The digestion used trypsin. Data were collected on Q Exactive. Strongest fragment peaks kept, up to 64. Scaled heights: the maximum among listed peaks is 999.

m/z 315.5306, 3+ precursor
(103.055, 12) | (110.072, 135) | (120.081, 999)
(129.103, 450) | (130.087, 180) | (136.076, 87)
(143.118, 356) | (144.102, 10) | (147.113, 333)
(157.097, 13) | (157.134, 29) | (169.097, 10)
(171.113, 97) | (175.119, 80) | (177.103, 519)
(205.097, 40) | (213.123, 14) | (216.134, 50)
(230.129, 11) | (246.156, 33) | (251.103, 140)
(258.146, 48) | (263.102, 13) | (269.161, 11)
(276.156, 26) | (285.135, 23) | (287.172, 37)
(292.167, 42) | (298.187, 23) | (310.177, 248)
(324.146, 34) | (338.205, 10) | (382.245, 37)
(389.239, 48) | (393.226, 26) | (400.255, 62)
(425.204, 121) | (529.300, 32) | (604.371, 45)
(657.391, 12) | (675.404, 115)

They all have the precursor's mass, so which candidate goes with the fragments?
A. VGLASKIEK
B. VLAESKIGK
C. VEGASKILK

A - VGLASKIEK. Ion types: b and y; matched: 7 for A, 1 for B and 1 for C.

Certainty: firm, 99%
Fragment assignments:
129.103 a2
130.087 y1-NH3
147.113 y1
157.097 b2
258.146 y2-H2O
269.161 ASK-H2O internal
276.156 y2
287.172 ASK internal
338.205 y6++
389.239 y3
400.255 LASK internal
604.371 y5
657.391 y6-H2O
675.404 y6